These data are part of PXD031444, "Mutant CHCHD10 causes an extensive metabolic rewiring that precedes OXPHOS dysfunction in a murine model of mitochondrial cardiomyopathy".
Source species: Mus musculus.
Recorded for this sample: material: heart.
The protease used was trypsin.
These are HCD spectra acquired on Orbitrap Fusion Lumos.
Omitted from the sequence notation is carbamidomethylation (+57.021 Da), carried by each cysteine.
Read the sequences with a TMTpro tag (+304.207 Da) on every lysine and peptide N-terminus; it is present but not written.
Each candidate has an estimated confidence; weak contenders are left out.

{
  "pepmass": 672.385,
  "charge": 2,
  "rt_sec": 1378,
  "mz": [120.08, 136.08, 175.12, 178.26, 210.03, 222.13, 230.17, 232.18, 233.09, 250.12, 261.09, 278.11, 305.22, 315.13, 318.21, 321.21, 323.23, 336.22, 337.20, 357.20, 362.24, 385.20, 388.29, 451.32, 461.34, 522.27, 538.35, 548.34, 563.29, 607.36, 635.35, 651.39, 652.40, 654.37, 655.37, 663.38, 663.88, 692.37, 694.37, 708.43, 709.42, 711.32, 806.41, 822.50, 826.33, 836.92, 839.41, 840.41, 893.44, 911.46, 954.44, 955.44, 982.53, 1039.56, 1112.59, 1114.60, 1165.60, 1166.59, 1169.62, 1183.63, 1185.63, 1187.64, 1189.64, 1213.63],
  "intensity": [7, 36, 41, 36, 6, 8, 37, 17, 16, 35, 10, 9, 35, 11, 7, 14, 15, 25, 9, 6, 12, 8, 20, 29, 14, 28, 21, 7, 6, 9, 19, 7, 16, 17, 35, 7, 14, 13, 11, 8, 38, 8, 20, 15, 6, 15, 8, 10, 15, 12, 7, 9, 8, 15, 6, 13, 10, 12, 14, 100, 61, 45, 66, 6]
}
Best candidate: GCLGNSK [99%]
Modifications: only the fixed ones; Cleavages seen: 6 of 6
Assignments:
- cleaved tag, 305.22
- b1, 362.24
- y1, 451.32
- b2, 522.27
- y2, 538.35
- a3, 607.36
- b3, 635.35
- y3, 652.40
- prec-H2O(2+), 663.38
- b4, 692.37
- y4, 709.42
- b5, 806.41
- y5, 822.50
- b6, 893.44
- y6, 982.53